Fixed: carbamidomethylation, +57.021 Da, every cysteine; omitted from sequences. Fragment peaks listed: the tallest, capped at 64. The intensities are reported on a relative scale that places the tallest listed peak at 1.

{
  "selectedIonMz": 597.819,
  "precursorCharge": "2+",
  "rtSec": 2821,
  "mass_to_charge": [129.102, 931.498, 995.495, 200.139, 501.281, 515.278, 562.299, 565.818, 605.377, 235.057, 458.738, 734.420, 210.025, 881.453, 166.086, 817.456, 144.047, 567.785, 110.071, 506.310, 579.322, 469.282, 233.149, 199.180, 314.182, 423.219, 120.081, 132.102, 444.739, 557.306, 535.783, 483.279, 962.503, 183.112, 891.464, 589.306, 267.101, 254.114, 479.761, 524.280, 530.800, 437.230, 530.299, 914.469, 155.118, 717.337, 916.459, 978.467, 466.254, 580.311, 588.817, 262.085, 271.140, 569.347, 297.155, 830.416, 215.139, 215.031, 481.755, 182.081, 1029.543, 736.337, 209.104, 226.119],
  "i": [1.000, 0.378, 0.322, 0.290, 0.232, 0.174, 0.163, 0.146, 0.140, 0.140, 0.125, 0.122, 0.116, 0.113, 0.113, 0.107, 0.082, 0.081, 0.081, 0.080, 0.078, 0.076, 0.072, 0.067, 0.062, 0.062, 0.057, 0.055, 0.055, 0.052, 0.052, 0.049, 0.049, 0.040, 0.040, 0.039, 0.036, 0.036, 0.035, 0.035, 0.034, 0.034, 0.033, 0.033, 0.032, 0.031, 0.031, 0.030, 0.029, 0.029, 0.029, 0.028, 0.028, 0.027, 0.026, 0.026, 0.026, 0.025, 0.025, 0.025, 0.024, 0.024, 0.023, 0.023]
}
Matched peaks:
166.086  y1
506.310  y4
605.377  y5
734.420  y6
881.453  y7
995.495  y8
562.299  y9 2+
200.139  b2
314.182  b3
423.219  b7 2+
916.459  b8
458.738  b8 2+
1029.543  b9
515.278  b9 2+
817.456  y7-CH4SO
931.498  y8-CH4SO
978.467  y8-NH3
530.299  y9-CH4SO 2+
183.112  b2-NH3
297.155  b3-NH3
565.818  prec-CH4SO 2+
588.817  prec-H2O 2+
589.306  prec-NH3 2+
120.081  immonium F
530.800  y9-CH4SO 2+ isotope
Suggested sequence: AKNM(ox)EVRAIF
Match probability: 99%
Molecular formula: C52H87N15O15S
Backbone bonds with an ion: 9 of 9
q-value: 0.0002
Protein's organism: Homo sapiens
Measured neutral mass: 1193.623 Da

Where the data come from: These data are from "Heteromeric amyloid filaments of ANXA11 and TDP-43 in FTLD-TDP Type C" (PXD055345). The analysed material came from Homo sapiens. Conditions of this sample: material: prefrontal cortex, sarkosyl-insoluble filament extract; clinical group: FTLD-TDP type C; extract: sarkosyl-insoluble, chymotrypsin digest; fraction: 3. The protease here was chymotrypsin. Acquisition: HCD on Q Exactive Plus.